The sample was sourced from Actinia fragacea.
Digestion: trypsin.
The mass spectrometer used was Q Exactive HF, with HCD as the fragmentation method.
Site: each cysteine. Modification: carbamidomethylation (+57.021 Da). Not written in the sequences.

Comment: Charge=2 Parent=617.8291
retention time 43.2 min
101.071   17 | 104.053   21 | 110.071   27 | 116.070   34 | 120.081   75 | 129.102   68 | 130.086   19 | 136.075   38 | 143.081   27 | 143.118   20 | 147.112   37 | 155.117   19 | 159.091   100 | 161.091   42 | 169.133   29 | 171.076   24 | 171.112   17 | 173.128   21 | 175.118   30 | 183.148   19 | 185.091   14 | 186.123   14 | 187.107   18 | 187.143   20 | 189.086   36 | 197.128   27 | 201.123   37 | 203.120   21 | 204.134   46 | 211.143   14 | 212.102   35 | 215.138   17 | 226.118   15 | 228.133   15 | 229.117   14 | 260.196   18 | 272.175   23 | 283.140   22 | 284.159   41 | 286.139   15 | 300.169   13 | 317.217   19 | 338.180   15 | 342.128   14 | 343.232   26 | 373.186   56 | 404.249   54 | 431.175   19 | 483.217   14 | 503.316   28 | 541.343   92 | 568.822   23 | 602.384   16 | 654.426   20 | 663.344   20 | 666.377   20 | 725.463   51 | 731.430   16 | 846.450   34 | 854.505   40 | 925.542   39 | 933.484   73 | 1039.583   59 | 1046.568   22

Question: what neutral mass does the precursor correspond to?
Computed: 1233.644 Da. Method: (m/z − 1.00728) × 2.

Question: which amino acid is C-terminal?
Lysine (K)

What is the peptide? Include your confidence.
STLSDEVVSIGK
Estimated confidence: 99%
Next best: nothing close

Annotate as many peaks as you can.
129.102: y1-H2O+, 130.086: y1-NH3+, 147.112: y1+, 161.091: a2+, 171.076: b2-H2O+, 186.123: y2-H2O+, 187.107: y2-NH3+, 189.086: b2+, 204.134: y2+, 284.159: b3-H2O+, 317.217: y3+, 404.249: y4+, 431.175: internal SDEV, 503.316: y5+, 602.384: y6+, 731.430: y7+, 846.450: y8+, 933.484: y9+, 1046.568: y10+

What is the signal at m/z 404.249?
The ion at m/z 404.249 is y4+, corresponding to the last 4 residues (SIGK), charge 1+.

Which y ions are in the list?
y1, y2, y3, y4, y5, y6, y7, y8, y9 and y10.

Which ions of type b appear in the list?
b2.

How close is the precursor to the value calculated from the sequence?
The calculated m/z comes out at 617.8299, for an error of -1.3 ppm.